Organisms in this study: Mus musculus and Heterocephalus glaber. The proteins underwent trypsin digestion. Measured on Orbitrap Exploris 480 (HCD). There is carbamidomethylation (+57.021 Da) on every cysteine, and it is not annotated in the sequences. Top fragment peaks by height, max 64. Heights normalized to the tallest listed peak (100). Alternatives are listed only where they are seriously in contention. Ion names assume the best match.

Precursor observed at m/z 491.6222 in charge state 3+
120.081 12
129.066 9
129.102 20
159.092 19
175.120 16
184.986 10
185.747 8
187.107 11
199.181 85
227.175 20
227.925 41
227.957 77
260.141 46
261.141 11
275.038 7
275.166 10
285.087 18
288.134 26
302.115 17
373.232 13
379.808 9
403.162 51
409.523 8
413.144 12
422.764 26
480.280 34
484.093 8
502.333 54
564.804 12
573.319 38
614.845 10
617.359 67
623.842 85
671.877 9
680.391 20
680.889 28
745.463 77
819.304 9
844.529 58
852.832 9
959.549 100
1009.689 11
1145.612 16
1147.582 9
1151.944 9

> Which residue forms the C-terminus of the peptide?
Arginine (R)

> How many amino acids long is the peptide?
12 amino acid residues.

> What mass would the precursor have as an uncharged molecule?
From (m/z − 1.00728) × 3 we get 1471.845 Da.

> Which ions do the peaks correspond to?
175.120: y1 +R | 502.333: y4 +TLI | 617.359: y5 +D | 745.463: y6 +K | 373.232: y6^2+ | 844.529: y7 +V | 422.764: y7^2+ | 959.549: y8 +D | 480.280: y8^2+ | 1145.612: y9 +W | 573.319: y9^2+ | 623.842: y10^2+ +T | 680.391: y11^2+ +L | 227.175: b2 +LL | 564.804: y9-NH3^2+ | 614.845: y10-H2O^2+ | 671.877: y11-NH3^2+ | 199.181: a2 | 260.141: internal TW-CO | 288.134: internal TW | 302.115: internal WD | 403.162: internal TWD | 159.092: immonium W | 680.889: y11^2+ M+1

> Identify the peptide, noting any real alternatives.
LLTWDVKDTLIR
Est. probability: 0.99

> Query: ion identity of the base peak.
m/z: 959.549 | Ion: y8 | Description: the last 8 residues (DVKDTLIR), charge 1+